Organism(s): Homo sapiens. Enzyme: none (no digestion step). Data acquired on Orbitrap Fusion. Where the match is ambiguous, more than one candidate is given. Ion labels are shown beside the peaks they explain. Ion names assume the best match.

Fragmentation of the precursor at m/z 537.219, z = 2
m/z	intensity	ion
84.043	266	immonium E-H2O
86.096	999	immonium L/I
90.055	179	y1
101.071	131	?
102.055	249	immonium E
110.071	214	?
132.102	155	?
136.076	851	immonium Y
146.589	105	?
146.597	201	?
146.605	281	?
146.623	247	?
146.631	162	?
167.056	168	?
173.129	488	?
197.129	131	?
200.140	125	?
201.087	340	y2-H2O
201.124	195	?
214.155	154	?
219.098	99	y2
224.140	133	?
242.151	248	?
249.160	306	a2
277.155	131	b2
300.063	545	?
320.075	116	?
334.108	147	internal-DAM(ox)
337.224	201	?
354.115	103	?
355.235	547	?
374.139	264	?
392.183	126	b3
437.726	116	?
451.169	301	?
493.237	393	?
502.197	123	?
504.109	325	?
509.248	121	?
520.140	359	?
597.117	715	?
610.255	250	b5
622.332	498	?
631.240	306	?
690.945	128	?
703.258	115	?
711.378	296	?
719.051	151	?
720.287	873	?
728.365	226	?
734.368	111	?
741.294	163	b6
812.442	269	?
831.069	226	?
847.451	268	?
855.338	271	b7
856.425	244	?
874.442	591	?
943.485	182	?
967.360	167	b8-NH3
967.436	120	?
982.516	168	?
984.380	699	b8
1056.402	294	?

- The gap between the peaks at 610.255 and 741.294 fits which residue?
  Gap 131.039: methionine (M), residue mass 131.040.

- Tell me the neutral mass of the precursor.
  The calculation (m/z − 1.00728) × 2 returns 1072.423 Da.

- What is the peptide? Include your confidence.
  1. YLDAM(ox)MNEA | 95%
2. YLDAMM(ox)NEA | 5%
The site of the modification is ambiguous.
Apparently also in the isolation window: QLIPEM(ox)QEA, 2+, precursor 537.76. Ions: b2 242.151, b3 355.235, y6 720.287, b6 728.365, b7 856.425